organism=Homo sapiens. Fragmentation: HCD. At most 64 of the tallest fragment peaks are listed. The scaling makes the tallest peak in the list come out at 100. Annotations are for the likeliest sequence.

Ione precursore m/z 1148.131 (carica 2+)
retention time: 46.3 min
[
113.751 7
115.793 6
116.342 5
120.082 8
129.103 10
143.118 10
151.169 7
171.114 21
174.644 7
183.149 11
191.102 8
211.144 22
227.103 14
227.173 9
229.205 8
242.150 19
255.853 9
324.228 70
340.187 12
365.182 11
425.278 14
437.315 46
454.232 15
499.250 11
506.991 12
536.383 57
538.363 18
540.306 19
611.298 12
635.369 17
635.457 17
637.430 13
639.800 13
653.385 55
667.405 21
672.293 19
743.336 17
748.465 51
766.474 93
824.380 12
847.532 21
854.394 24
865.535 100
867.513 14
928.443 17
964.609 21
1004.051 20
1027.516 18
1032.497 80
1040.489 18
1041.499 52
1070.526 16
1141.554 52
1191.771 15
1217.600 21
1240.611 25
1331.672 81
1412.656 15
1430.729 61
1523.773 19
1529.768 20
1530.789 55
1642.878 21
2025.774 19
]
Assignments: 865.535 is b8+ | 766.474 is b7+ | 1331.672 is y14+ | 1032.497 is y11+ | 324.228 is int PLL | 1430.729 is y15+ | 536.383 is int PLLLV | 653.385 is b6+ | 748.465 is b7-H2O+ | 437.315 is int PLLL | 211.144 is int PL | 1642.878 is y17+ | 1217.600 is y13+ | 964.609 is b9+ | 171.114 is int AV | 847.532 is b8-H2O+ | 1529.768 is y16+ | 540.306 is b5+ | 242.150 is int AVA | 635.369 is b6-H2O+ | 425.278 is int TPLL | 183.149 is int PL-CO | 143.118 is int AV-CO | 191.102 is y2+
Sequence: VETPLLLVVNGKPQGSSSQAVAT
Probability: 90%
Elemental formula: C100H171N27O34
Theoretical neutral mass: 2294.2482 Da
Share of listed intensity explained: 58%
Bond coverage: 8 of 22
From protein: Tetratricopeptide repeat protein 5 (TTC5, Q8N0Z6)
Location: 410-432
Species: Homo sapiens